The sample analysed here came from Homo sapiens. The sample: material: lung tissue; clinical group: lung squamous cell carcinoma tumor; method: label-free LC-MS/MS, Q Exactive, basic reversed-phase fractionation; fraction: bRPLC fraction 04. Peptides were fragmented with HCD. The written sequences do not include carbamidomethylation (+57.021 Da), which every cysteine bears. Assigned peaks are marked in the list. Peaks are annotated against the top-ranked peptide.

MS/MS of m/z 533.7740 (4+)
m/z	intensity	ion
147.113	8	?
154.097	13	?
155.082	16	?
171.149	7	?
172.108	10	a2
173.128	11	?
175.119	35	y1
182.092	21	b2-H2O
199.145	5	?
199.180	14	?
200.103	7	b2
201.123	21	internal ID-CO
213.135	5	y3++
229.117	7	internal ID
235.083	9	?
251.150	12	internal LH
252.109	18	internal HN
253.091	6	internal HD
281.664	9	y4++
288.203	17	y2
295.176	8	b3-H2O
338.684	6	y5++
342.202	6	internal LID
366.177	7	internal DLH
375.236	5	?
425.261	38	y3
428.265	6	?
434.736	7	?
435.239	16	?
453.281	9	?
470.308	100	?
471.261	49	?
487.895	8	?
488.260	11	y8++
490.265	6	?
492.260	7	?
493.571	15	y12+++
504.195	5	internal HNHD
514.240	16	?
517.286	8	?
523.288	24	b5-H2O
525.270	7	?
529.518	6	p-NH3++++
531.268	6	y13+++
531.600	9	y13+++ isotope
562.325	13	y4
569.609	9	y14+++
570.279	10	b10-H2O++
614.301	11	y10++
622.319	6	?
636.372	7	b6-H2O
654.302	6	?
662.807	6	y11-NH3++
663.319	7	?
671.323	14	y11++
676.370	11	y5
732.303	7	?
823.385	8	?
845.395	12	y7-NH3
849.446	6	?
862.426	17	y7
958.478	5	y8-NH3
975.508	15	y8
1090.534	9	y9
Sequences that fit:
#1 QALIDLHNHDLGENHHLR (99%)
PTMs: none | Chemical formula: C91H142N32O28 | Theoretical neutral mass: 2131.0671 Da | Backbone bonds with an ion: 14 of 17 | Source protein: Polypyrimidine tract-binding protein 1 (PTBP1, P26599) | Organism: Homo sapiens | Residues the ladder does not order: Q1-A2, G12-E13